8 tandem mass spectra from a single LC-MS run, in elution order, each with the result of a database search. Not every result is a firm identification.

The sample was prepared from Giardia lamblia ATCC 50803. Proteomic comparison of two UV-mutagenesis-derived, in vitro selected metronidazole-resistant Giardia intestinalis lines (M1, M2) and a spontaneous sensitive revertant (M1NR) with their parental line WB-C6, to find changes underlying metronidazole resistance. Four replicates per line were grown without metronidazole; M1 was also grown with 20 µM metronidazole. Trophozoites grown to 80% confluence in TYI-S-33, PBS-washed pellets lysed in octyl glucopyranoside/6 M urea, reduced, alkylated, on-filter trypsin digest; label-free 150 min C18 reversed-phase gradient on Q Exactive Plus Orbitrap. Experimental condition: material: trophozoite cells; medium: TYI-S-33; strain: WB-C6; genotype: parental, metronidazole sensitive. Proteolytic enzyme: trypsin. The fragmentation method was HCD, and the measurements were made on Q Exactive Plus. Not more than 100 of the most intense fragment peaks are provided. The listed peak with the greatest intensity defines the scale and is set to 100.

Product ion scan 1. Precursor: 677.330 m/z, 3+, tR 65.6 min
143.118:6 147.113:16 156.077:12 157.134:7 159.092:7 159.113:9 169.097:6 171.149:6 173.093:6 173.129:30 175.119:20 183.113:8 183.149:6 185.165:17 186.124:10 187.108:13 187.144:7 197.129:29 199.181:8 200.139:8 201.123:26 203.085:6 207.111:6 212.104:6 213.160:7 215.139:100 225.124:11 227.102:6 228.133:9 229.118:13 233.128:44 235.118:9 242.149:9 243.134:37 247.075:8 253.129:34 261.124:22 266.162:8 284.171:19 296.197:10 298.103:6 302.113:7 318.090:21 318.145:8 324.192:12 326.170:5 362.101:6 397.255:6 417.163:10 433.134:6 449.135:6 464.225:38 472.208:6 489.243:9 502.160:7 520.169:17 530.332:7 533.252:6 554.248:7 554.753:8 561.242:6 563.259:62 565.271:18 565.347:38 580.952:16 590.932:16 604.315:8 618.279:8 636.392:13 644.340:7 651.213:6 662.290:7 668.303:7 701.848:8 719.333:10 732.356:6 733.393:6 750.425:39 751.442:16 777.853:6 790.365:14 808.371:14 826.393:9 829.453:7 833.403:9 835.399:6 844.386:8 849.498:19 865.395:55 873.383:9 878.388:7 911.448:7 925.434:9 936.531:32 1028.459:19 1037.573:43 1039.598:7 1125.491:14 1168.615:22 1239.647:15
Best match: EIVSDDMAMTSVNAPALHK isolated at M+1
Match probability: 99%
Bond coverage: 12 of 18
Peak labels: 147.113 y1; 215.139 a2; 225.124 b2-H2O; 243.134 b2; 266.162 y2-H2O; 284.171 y2; 324.192 b3-H2O; 362.101 internal DDM; 397.255 y3; 417.163 internal VSDD; 449.135 internal SDDM; 565.347 y5; 733.393 y7-NH3; 750.425 y7; 844.386 y16++; 849.498 y8; 936.531 y9; 1037.573 y10; 1168.615 y11; 1239.647 y12

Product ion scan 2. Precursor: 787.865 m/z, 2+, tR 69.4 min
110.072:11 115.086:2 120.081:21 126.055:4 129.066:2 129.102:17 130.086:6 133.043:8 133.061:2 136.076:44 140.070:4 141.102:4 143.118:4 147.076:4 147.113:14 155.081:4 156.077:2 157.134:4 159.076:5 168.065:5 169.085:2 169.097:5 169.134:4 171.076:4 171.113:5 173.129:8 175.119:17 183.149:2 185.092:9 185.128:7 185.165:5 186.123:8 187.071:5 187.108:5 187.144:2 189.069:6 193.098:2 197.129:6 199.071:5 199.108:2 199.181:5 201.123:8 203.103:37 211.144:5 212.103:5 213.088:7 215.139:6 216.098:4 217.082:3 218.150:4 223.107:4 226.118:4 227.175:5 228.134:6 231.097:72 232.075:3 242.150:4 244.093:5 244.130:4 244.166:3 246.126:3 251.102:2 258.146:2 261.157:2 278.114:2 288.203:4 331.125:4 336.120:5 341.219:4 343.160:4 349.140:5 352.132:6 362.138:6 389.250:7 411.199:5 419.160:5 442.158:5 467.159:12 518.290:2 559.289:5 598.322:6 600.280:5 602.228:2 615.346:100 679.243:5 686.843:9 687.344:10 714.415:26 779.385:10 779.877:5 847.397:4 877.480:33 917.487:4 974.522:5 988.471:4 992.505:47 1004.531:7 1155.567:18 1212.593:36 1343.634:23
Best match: TEMGYDYVPETIR isolated at M+1
Match probability: 99%
Bond coverage: 11 of 12
Peak labels: 136.076 Y immonium; 169.134 internal VP-CO; 175.119 y1; 187.144 internal TI-CO; 189.069 internal MG; 197.129 internal VP; 203.103 a2; 213.088 b2-H2O; 215.139 internal TI; 231.097 b2; 288.203 y2; 336.120 internal GYD; 352.132 internal MGY; 362.138 b3; 389.250 y3; 419.160 b4; 442.158 internal YDY; 467.159 internal MGYD; 518.290 y4; 598.322 y5-NH3; 615.346 y5; 679.243 b6-H2O; 714.415 y6; 877.480 y7; 992.505 y8; 1155.567 y9; 1212.593 y10; 1343.634 y11

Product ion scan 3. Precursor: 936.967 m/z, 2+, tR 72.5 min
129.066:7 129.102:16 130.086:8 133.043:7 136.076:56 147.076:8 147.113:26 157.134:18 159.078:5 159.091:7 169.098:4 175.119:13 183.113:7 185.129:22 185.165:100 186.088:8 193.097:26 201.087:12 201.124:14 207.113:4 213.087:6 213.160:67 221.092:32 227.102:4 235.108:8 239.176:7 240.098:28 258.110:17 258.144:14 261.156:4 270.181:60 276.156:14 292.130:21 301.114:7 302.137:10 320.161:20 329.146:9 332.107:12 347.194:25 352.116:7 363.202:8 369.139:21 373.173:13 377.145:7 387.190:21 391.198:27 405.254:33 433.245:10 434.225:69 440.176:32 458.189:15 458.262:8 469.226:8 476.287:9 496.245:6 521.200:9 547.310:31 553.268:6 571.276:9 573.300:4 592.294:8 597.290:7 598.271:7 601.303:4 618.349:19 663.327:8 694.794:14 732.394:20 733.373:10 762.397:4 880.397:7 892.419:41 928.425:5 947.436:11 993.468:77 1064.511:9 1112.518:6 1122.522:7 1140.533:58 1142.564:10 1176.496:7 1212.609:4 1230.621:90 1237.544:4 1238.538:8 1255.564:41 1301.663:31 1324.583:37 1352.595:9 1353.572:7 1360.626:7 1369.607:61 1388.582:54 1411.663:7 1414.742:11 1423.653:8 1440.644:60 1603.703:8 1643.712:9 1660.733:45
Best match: EQEALAPELEVAAASSEK isolated at M+1
Match probability: 98%
Bond coverage: 9 of 17
Peak labels: 129.102 y1-H2O; 130.086 y1-NH3; 147.113 y1; 240.098 b2-H2O; 258.110 b2; 258.144 y2-H2O; 276.156 y2; 369.139 b3-H2O; 440.176 b4-H2O; 458.189 b4; 571.276 b5; 592.294 y6; 663.327 y7; 762.397 y8; 1212.609 y12-H2O; 1230.621 y12; 1301.663 y13; 1414.742 y14

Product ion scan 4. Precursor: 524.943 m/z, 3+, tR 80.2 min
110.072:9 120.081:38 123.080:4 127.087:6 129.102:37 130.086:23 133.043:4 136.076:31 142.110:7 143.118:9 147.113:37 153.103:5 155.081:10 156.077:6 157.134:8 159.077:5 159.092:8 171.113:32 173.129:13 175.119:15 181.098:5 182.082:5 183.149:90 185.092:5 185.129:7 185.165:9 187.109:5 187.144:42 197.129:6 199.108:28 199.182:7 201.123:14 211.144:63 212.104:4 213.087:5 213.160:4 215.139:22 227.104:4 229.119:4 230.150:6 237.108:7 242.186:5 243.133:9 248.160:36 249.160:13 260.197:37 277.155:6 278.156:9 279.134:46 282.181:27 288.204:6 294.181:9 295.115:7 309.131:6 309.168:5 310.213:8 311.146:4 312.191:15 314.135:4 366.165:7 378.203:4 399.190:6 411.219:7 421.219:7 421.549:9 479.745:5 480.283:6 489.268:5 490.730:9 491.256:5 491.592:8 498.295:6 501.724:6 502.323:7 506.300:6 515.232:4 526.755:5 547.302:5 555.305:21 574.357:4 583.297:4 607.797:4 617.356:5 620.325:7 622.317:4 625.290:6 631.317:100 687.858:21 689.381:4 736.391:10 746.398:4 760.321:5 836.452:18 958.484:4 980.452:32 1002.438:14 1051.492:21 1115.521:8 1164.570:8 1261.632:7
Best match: TPLPLAPDEDLELK, carrying a sodium ion in place of a proton (+21.982 Da) at an undetermined site
Match probability: 90%
Peak labels: 129.102 y1-H2O; 130.086 y1-NH3; 147.113 y1; 171.113 a2; 181.098 b2-H2O; 199.108 b2; 242.186 y2-H2O; 260.197 y2; 282.181 internal PLA; 294.181 b3-H2O; 312.191 b3; 490.730 y8++; 491.256 y13+++; 491.592 y13+++ 13C; 502.323 y4; 617.356 y5; 622.317 y11-H2O++; 631.317 y11++; 687.858 y12++; 736.391 y13++; 746.398 y6; 980.452 y8; 1051.492 y9; 1164.570 y10; 1261.632 y11

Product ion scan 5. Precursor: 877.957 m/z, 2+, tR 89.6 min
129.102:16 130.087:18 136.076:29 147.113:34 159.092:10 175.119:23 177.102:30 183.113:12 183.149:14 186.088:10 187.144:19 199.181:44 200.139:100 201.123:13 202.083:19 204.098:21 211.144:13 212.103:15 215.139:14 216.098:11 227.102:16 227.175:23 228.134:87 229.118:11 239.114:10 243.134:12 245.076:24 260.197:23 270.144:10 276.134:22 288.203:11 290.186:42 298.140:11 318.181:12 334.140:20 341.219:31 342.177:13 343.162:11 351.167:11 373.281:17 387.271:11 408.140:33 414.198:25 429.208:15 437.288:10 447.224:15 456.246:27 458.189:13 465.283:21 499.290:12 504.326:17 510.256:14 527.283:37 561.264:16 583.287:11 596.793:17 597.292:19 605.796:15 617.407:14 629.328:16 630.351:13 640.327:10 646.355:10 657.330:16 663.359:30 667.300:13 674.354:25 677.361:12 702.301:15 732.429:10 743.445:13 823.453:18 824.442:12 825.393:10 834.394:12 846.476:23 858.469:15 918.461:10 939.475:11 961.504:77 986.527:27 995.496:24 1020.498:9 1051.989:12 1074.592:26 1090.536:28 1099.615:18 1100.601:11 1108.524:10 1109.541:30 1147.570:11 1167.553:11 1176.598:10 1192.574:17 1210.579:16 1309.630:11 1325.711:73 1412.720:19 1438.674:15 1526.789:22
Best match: NINSPEIQDLQDVLR isolated at M+1
Match probability: 99%
Bond coverage: 11 of 14
Peak labels: 175.119 y1; 200.139 a2; 228.134 b2; 288.203 y2; 342.177 b3; 343.162 internal QDV; 387.271 y3; 429.208 b4; 456.246 internal LQDV; 630.351 y5; 663.359 y11++; 743.445 y6; 858.469 y7; 986.527 y8; 1099.615 y9; 1325.711 y11; 1412.720 y12; 1526.789 y13

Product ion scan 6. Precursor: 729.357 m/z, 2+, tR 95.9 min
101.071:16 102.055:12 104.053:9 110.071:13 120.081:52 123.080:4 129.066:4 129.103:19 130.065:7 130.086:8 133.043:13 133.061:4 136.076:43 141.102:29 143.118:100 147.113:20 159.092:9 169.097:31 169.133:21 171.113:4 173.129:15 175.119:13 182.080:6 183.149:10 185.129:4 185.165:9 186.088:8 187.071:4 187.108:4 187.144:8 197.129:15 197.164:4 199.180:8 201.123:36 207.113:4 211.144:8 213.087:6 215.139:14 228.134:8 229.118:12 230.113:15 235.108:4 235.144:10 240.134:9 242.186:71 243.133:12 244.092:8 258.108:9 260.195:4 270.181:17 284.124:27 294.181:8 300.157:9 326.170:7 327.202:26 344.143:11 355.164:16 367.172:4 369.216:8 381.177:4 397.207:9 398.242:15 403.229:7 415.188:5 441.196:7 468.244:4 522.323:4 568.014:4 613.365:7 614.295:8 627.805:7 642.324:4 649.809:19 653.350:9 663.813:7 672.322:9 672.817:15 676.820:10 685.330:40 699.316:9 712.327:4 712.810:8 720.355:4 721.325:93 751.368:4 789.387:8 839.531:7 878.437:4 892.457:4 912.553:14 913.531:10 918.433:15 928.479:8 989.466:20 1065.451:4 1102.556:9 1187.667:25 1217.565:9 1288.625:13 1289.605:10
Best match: APADLAEFNSFFK isolated at M+1
Match probability: 99%
Bond coverage: 9 of 12
Peak labels: 102.055 E immonium; 120.081 F immonium; 129.103 y1-H2O; 130.086 y1-NH3; 141.102 a2; 147.113 y1; 169.097 b2; 240.134 b3; 294.181 y2; 355.164 b4; 468.244 b5; 642.324 y5; 720.355 prec-NH3++; 789.387 y6; 918.433 y7; 989.466 y8; 1102.556 y9; 1288.625 y11

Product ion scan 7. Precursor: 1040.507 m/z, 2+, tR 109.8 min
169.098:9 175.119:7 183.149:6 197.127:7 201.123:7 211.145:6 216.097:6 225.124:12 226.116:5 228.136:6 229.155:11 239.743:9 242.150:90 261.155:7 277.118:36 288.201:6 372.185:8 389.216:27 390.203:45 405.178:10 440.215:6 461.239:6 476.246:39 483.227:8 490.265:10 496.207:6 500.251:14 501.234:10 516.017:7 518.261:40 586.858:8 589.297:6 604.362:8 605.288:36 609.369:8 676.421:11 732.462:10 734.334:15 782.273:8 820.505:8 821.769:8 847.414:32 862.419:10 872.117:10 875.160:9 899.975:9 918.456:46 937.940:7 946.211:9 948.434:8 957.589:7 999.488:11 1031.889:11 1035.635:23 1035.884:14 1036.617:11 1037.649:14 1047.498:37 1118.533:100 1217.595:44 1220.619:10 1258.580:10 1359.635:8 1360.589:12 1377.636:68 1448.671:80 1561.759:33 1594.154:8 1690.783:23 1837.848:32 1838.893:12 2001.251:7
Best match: LQFELAC[+57.0215]VAEALEESQNK isolated at M+1
Match probability: 99%
Bond coverage: 15 of 17
Peak labels: 216.097 internal SQ; 225.124 b2-NH3; 242.150 b2; 261.155 y2; 277.118 internal FE; 372.185 b3-NH3; 389.216 b3; 390.203 internal FEL; 405.178 internal QFE; 461.239 internal FELA; 476.246 y4; 490.265 a4; 500.251 b4-H2O; 501.234 b4-NH3; 518.261 b4; 605.288 y5; 734.334 y6; 847.414 y7; 862.419 b7; 918.456 y8; 1047.498 y9; 1118.533 y10; 1217.595 y11; 1359.635 y12-H2O; 1360.589 y12-NH3; 1377.636 y12; 1448.671 y13; 1561.759 y14; 1690.783 b15; 1837.848 y16

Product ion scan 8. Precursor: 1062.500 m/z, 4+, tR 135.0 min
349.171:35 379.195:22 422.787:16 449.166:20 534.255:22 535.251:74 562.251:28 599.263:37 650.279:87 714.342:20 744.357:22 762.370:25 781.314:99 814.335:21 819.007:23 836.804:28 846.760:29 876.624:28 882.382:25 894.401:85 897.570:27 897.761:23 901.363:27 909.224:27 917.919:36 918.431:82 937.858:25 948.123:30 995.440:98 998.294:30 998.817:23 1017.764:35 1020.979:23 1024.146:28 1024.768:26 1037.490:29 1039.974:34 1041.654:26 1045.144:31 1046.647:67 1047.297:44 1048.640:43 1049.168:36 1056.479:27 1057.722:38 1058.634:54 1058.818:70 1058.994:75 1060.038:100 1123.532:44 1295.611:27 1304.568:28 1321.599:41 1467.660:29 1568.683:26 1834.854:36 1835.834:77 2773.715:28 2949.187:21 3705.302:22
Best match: EGDFISINGTTGEIYNGAVQTIEPGITDDLQ[+0.9840]TIMDWSDK isolated at M+2
Match probability: 40%
Other candidates: EGDFISINGTTGEIYN[+0.9840]GAVQTIEPGITDDLQTIMDWSDK isolated at M+2 (confidence 40%)
Peak labels (first sequence): 349.171 y3; 449.166 b4; 534.255 a5; 535.251 y4; 562.251 b5; 599.263 internal PGITDD; 650.279 y5; 744.357 b7-H2O; 762.370 b7; 781.314 y6; 894.401 y7; 918.431 y16++; 995.440 y8; 1057.722 prec-NH3++++; 1304.568 b13-NH3; 1321.599 b13; 1568.683 y13; 1835.834 y16